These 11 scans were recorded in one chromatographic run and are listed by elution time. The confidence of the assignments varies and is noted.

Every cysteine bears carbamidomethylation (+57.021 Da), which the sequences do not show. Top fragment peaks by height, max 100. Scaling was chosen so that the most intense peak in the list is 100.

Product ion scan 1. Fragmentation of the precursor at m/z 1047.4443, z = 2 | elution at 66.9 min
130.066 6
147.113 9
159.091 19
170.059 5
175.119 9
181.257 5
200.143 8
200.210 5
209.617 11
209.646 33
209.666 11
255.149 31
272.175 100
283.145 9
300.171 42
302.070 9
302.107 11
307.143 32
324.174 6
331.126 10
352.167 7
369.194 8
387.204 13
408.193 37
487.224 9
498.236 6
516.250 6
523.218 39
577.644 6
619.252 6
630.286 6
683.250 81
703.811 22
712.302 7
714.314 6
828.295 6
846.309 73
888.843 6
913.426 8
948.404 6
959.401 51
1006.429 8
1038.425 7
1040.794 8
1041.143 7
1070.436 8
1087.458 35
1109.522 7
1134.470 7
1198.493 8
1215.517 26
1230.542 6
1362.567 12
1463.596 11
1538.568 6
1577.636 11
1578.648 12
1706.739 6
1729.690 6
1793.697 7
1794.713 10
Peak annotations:
  147.113 y1 +K
  307.143 y2 +C
  408.193 y3 +T
  523.218 y4 +D
  683.250 y5 +C
  846.309 y6 +Y
  959.401 y7 +L
  1087.458 y8 +Q
  1215.517 y9 +Q
  1362.567 y10 +M[+15.9949]
  1463.596 y11 +T
  1577.636 y12 +N
  1793.697 y14 +SE
  300.171 b2 +WL
  387.204 b3 +S
  516.250 b4 +E
  630.286 b5 +N
  1006.429 b8 +TM[+15.9949]Q
  828.295 y6-18
  1070.436 y8-17
  1198.493 y9-17
  888.843 y14-17^2+
  369.194 b3-18
  498.236 b4-18
  714.314 b6-17
  1230.542 b10-17
  272.175 a2
  1038.425 p-17^2+
  331.126 int SEN
  159.091 immonium W
  1578.648 y12 iso1
  1794.713 y14 iso1
Proposed peptides:
1. WLSENTM[+15.9949]QQLYCDTCK via the M+1 peak [very high, 99%]
PTMs: oxidation on M7
Stretches of unproven order: W1-L2

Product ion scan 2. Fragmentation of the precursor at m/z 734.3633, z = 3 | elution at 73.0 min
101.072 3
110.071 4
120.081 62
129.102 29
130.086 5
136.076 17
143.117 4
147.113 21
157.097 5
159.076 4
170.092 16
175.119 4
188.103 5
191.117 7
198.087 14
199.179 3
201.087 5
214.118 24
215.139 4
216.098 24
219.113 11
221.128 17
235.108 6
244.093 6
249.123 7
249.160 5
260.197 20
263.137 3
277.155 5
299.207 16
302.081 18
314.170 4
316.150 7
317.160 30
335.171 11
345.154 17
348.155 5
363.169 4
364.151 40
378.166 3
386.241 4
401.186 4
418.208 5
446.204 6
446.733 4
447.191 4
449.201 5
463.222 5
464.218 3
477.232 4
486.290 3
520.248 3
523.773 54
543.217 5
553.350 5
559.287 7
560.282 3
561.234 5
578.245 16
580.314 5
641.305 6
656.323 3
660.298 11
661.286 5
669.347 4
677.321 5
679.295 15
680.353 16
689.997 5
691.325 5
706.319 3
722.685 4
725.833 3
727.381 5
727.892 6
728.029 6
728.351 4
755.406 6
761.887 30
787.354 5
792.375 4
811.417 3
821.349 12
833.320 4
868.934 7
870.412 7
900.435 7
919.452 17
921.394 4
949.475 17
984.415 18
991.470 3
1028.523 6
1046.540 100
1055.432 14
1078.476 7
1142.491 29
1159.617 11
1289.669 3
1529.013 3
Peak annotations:
  147.113 y1 +K
  260.197 y2 +L
  553.350 y5 +GHV
  755.406 y7 +SD
  446.733 y8^2+ +H
  949.475 y9 +G
  1046.540 y10 +P
  523.773 y10^2+
  1159.617 y11 +I
  580.314 y11^2+
  680.353 y13^2+ +AE
  761.887 y14^2+ +Y
  811.417 y15^2+ +V
  868.934 y16^2+ +D
  919.452 y17^2+ +T
  216.098 b3 +GGT
  363.169 b4 +F
  464.218 b5 +T
  921.394 b18^2+
  129.102 y1-18
  130.086 y1-17
  1028.523 y10-18
  198.087 b3-18
  345.154 b4-18
  446.204 b5-18
  561.234 b6-18
  660.298 b7-18
  188.103 a3
  335.171 a4
  728.029 p-18^3+
  728.351 p-17^3+
  159.076 int GT
  201.087 int AE
  221.128 int TF-28
  235.108 int YA
  249.123 int TF
  263.137 int VY
  314.170 int AEI
  316.150 int TDV
  364.151 int FTD
  378.166 int DVY
  449.201 int DVYA
  463.222 int FTDV
  477.232 int YAEI
  110.071 immonium H
  120.081 immonium F
  136.076 immonium Y
Proposed peptides:
1. GGTFTDVYAEIPGHSDGHVLK via the M+1 peak [very high, 99%]
PTMs: none
Stretches of unproven order: G1-T3, A9-E10, S15-D16, G17-H18

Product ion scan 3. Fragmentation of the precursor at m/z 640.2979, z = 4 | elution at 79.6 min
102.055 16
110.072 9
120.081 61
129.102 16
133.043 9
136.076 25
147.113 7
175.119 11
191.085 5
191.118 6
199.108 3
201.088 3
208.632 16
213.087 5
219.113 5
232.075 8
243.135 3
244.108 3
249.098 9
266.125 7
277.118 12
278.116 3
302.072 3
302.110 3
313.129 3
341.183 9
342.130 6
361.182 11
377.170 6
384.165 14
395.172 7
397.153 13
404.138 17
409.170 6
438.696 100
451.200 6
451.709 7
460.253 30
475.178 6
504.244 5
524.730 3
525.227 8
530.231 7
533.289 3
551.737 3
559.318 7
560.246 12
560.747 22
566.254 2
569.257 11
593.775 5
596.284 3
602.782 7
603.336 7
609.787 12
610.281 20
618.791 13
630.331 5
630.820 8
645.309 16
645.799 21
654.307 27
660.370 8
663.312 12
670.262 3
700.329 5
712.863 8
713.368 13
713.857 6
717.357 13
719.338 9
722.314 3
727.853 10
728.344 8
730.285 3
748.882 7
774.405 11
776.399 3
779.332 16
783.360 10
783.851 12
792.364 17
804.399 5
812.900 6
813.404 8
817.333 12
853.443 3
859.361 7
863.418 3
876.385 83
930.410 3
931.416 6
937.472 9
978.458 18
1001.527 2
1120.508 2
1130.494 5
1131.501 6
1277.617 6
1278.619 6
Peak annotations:
  147.113 y1 +K
  504.244 y4 +NNE
  722.314 y5 +W[+31.9898]
  779.332 y6 +G
  876.385 y7 +P
  438.696 y7^2+
  266.125 b2 +QH
  569.257 b11^2+
  618.791 b12^2+ +V
  654.307 b13^2+ +A
  792.364 b15^2+ +FE
  129.102 y1-18
  244.108 y4-17^2+
  859.361 y7-17
  249.098 b2-17
  451.200 b9-18^2+
  524.730 b10-18^2+
  525.227 b10-17^2+
  560.747 b11-17^2+
  609.787 b12-18^2+
  610.281 b12-17^2+
  645.309 b13-18^2+
  645.799 b13-17^2+
  719.338 b14-17^2+
  783.360 b15-18^2+
  783.851 b15-17^2+
  191.118 int FA-28
  201.088 int EA
  219.113 int FA
  277.118 int FE
  102.055 immonium E
  110.072 immonium H
  120.081 immonium F
Proposed peptides:
1. QHTGGEATHFAVAFEVPGW[+31.9898]NNEK [high, 90%]
PTMs: dioxidation on W19
Mass error: +0.1 ppm
Stretches of unproven order: Q1-H2, T3-A11, F14-E15, N20-E22

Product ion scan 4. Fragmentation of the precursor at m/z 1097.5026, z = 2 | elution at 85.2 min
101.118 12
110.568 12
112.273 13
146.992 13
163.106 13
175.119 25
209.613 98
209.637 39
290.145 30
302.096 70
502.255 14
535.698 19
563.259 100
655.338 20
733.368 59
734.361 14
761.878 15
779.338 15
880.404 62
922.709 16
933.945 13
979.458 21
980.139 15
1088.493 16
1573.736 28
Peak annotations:
  175.119 y1 +R
  290.145 y2 +D
  563.259 y4 +CI
  733.368 y6 +GL
  880.404 y7 +M[+15.9949]
  979.458 y8 +V
  655.338 b6
  1088.493 p-17^2+
Proposed peptides:
1. IGLQENNDDNTVM[+15.9949]GLCIDR via the M+1 peak [high, 90%]
PTMs: oxidation on M13
Stretches of unproven order: I1-N6, N7-T11, G14-L15, C16-I17

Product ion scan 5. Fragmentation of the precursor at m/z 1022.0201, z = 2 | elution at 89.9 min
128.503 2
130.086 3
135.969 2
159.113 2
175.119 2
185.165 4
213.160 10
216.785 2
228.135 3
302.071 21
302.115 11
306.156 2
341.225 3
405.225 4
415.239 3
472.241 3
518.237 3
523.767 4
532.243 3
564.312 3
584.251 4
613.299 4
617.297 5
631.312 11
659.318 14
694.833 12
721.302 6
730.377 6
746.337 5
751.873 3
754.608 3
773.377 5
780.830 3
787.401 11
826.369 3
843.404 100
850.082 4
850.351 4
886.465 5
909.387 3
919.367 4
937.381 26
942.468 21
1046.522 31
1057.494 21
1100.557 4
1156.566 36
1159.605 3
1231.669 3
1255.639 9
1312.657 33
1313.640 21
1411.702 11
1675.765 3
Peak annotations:
  175.119 y1 +R
  306.156 y2 +M
  405.225 y3 +V
  746.337 y6 +PED
  843.404 y7 +P
  942.468 y8 +V
  1057.494 y9 +D
  1156.566 y10 +V
  1255.639 y11 +V
  1312.657 y12 +G
  1411.702 y13 +V
  213.160 b2 +VI
  415.239 b4 +MA
  631.312 b6 +SE
  730.377 b7 +V
  787.401 b8 +G
  886.465 b9 +V
  1100.557 b11 +VD
  826.369 y7-17
  613.299 b6-18
  185.165 a2
Proposed peptides:
1. VIMASEVGVVDVPPEDVMR via the M+1 peak [very high, 99%]
PTMs: none
Stretches of unproven order: V1-I2, M3-A4, S5-E6, P14-D16

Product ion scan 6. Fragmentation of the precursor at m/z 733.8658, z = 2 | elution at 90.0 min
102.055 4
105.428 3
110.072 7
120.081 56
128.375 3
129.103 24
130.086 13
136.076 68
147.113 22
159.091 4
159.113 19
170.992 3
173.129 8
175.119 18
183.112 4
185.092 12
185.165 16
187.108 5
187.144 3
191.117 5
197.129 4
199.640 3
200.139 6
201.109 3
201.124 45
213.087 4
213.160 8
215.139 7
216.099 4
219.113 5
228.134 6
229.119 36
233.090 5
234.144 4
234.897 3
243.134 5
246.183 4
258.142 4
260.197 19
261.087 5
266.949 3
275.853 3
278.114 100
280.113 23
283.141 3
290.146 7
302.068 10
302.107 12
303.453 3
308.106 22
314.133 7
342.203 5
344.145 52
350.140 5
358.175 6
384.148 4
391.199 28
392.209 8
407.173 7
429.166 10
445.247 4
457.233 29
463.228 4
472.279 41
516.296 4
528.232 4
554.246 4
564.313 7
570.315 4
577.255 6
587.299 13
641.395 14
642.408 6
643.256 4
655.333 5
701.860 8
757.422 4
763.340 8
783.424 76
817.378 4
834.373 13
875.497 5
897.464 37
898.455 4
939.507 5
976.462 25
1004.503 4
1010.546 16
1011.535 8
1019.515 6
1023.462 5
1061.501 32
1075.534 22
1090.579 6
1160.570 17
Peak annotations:
  147.113 y1 +K
  260.197 y2 +L
  472.279 y4 +PD
  587.299 y5 +D
  976.462 y8 +EM[+15.9949]I
  1075.534 y9 +V
  278.114 b2 +YN
  391.199 b3 +I
  129.103 y1-18
  130.086 y1-17
  783.424 y7-64
  1011.535 y9-64
  261.087 b2-17
  342.203 int IVE
  102.055 immonium E
  136.076 immonium Y
Proposed peptides:
1. YNIVEM[+15.9949]IDPDLK via the M+1 peak [very high, 99%]
PTMs: oxidation on M6
Stretches of unproven order: Y1-N2, E5-I7, P9-D10

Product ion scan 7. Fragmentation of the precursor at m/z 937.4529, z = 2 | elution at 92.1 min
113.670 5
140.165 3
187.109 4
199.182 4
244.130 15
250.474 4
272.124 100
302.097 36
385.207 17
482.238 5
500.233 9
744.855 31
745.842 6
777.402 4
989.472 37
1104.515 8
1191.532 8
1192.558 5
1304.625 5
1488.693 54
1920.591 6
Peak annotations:
  777.402 y6
  989.472 y8 +PD
  1104.515 y9 +D
  1191.532 y10 +S
  1304.625 y11 +L
  1488.693 y13 +PS
  744.855 y13^2+
  272.124 b3 +DGV
  385.207 b4 +I
  244.130 a3
  500.233 int PSLSD
Proposed peptides:
1. DGVIPSLSDPDCSELLR via the M+1 peak [high, 90%]
PTMs: only the fixed ones
Stretches of unproven order: D1-V3, P5-S6, P10-D11, C12-R17

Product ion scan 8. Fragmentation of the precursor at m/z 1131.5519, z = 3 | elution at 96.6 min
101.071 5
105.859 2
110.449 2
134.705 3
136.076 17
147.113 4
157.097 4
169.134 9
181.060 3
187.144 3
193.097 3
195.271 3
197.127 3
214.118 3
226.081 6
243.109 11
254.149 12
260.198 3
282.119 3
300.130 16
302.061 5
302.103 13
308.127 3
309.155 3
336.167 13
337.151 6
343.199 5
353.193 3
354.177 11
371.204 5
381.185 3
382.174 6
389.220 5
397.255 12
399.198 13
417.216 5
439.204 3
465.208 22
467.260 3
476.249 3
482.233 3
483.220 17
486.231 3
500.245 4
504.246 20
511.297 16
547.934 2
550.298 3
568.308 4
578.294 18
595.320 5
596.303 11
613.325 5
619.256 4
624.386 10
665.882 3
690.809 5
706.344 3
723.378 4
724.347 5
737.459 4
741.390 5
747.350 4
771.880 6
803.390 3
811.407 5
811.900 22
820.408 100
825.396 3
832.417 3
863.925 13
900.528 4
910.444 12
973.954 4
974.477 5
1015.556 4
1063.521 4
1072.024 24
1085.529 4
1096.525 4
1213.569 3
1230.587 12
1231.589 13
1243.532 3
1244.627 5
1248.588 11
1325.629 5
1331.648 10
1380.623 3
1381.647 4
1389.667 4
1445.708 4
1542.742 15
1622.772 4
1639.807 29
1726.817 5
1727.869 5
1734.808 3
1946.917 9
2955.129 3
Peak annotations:
  147.113 y1 +K
  260.198 y2 +L
  397.255 y3 +H
  511.297 y4 +N
  624.386 y5 +I
  737.459 y6 +I
  900.528 y7 +Y
  1015.556 y8 +D
  1244.627 y10 +ND
  1331.648 y11 +S
  1445.708 y12 +N
  1542.742 y13 +P
  771.880 y13^2+
  1639.807 y14 +P
  820.408 y14^2+
  1726.817 y15 +S
  863.925 y15^2+
  1946.917 y17 +GY
  973.954 y17^2+
  1072.024 y19^2+ +PV
  1325.629 y23^2+
  1389.667 y24^2+ +Q
  243.109 b2 +QN
  300.130 b3 +G
  399.198 b4 +V
  500.245 b5 +T
  613.325 b6 +I
  741.390 b7 +Q
  1085.529 b10 +WTG
  1248.588 b11 +Y
  1622.772 b29^2+
  811.407 y14-18^2+
  811.900 y14-17^2+
  1063.521 y19-17^2+
  226.081 b2-17
  282.119 b3-18
  381.185 b4-18
  382.174 b4-17
  482.233 b5-18
  483.220 b5-17
  595.320 b6-18
  596.303 b6-17
  723.378 b7-18
  910.444 b8-17
  1230.587 b11-18
  1231.589 b11-17
  1734.808 b16-17
  101.071 a1
  371.204 a4
  157.097 int GV
  169.134 int PV-28
  197.127 int PV
  254.149 int PVG
  309.155 int PPN
  343.199 int TIQ
  417.216 int GYPV
  504.246 int PVGYS
  136.076 immonium Y
Proposed peptides:
1. QNGVTIQWTGYPVGYSPPNSNDDYIINHLK via the M+2 peak [very high, 99%]
PTMs: none
Stretches of unproven order: Q1-N2, W8-G10, P12-V13, G14-Y15, N21-D22

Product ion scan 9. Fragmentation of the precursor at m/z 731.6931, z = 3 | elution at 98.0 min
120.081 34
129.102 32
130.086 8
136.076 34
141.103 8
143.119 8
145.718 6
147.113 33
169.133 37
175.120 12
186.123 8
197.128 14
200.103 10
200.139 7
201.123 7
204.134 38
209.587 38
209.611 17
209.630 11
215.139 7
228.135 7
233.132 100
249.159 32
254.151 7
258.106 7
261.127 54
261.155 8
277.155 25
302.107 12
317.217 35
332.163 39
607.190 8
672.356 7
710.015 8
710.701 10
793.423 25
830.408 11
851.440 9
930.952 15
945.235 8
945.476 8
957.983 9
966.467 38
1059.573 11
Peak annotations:
  147.113 y1 +K
  204.134 y2 +G
  317.217 y3 +L
  793.423 y13^2+
  930.952 y15^2+ +CD
  966.467 y16^2+ +A
  261.127 b2 +M[+15.9949]L
  332.163 b3 +A
  129.102 y1-18
  130.086 y1-17
  186.123 y2-18
  197.128 b2-64
  233.132 a2
Proposed peptides:
1. M[+15.9949]LACDWEEIRPDMVILGK via the M+1 peak [high, 90%]
PTMs: oxidation on M1
Stretches of unproven order: M1-L2, C4-D5, W6-I15

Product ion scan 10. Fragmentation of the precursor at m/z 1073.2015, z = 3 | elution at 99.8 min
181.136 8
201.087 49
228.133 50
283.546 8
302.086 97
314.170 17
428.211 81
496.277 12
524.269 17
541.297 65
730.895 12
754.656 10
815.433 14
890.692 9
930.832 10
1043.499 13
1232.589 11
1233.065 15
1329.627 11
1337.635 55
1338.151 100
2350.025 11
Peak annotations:
  1337.635 y26^2+
  201.087 b2 +AE
  314.170 b3 +I
  428.211 b4 +N
  541.297 b5 +L
  524.269 b5-17
  228.133 int IN
Proposed peptides:
1. AEINLPISASEDSGAKPDMPSEIISEAESVK via the M+3 peak [low, 60%]

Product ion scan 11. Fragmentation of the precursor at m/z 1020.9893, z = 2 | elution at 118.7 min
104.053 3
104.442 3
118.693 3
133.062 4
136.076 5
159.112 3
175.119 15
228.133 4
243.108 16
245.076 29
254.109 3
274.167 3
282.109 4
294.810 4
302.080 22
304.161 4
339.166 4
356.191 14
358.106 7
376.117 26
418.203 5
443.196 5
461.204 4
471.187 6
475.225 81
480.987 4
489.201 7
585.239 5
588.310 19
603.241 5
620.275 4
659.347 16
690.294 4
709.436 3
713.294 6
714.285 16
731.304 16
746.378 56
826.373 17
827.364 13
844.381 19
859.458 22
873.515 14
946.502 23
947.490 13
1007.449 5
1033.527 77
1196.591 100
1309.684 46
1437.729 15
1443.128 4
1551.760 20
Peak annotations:
  175.119 y1 +R
  304.161 y2 +E
  418.203 y3 +N
  475.225 y4 +G
  588.310 y5 +I
  659.347 y6 +A
  746.378 y7 +S
  859.458 y8 +I
  946.502 y9 +S
  1033.527 y10 +S
  1196.591 y11 +Y
  1309.684 y12 +L
  1437.729 y13 +Q
  1551.760 y14 +N
  245.076 b2 +ED
  376.117 b3 +M
  489.201 b4 +L
  603.241 b5 +N
  731.304 b6 +Q
  844.381 b7 +L
  1007.449 b8 +Y
  358.106 b3-18
  471.187 b4-18
  585.239 b5-18
  713.294 b6-18
  826.373 b7-18
  827.364 b7-17
  461.204 a4
  228.133 int LN
  243.108 int NQ
  356.191 int LNQ
  104.053 immonium M
  136.076 immonium Y
Proposed peptides:
1. EDMLNQLYSSISAIGNER via the M+1 peak [very high, 99%]
PTMs: none
Stretches of unproven order: E1-D2

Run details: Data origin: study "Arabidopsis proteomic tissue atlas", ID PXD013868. Sample origin: Arabidopsis thaliana. Recorded for this sample: strain: Columbia-0; genotype: wild type. The peptides come from proteins digested with trypsin. Recorded with HCD fragmentation (instrument: Q Exactive HF).